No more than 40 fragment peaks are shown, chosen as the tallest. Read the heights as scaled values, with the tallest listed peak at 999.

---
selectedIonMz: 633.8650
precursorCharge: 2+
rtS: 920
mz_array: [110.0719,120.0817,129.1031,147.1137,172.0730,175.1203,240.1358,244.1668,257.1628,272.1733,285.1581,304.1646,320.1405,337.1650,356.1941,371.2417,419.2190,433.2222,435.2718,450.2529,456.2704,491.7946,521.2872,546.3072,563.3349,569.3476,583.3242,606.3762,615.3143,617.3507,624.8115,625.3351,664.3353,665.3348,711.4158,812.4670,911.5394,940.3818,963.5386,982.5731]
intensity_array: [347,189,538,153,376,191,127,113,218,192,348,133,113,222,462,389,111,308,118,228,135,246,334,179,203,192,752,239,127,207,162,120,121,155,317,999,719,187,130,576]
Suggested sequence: GNIAVTKPDVPR
Reliability: very high
Modified residues: none; Theoretical neutral mass: 1265.7092 Da; Mass error: +4.9 ppm; Bond coverage: 9 of 11; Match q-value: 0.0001; Observed mass: 1265.715 Da; Order taken from the database: G1-N2, P8-D9
Peak labels: 172.0730: b2, 175.1203: y1, 257.1628: a3, 272.1733: y2, 285.1581: b3, 356.1941: b4, 371.2417: y3, 456.2704: y8 2+, 491.7946: y9 2+, 583.3242: y5, 711.4158: y6, 812.4670: y7, 911.5394: y8, 982.5731: y9

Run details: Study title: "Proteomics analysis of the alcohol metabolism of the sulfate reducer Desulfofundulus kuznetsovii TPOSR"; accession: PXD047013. The sample derives from Desulfofundulus sp. TPOSR. The sample: strain: TPOSR (DSM 110707); genome: GCF_011393055.1; material: cells; treatment: lactate (20 mM) as electron donor; time: mid-exponential phase. For digestion, trypsin was used. The instrument in this experiment was Orbitrap Exploris 480; ions were fragmented by HCD.